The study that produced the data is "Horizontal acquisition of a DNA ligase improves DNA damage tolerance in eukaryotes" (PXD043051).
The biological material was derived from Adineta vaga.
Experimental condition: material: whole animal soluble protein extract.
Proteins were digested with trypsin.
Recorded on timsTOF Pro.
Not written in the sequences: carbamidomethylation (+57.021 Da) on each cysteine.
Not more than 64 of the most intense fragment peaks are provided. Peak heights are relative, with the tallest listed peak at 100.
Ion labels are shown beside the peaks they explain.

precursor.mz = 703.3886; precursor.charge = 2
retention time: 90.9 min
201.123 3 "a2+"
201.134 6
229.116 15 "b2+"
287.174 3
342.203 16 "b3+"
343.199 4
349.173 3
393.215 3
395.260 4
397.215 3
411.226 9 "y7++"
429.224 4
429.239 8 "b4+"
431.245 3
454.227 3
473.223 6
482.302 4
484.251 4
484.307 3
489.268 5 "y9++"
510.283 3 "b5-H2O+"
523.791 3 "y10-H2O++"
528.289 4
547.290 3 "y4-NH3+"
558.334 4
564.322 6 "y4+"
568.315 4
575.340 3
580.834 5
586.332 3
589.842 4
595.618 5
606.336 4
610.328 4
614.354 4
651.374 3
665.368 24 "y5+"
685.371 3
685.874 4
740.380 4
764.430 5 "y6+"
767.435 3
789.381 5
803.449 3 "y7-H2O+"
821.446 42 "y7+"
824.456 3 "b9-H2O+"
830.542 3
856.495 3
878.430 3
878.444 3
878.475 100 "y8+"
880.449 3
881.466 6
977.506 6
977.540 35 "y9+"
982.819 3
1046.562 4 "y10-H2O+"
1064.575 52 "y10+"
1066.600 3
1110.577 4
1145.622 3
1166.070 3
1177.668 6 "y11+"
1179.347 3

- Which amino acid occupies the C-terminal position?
  The residue is arginine (R).

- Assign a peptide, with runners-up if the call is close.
  DLLSVGGVTELFR 99%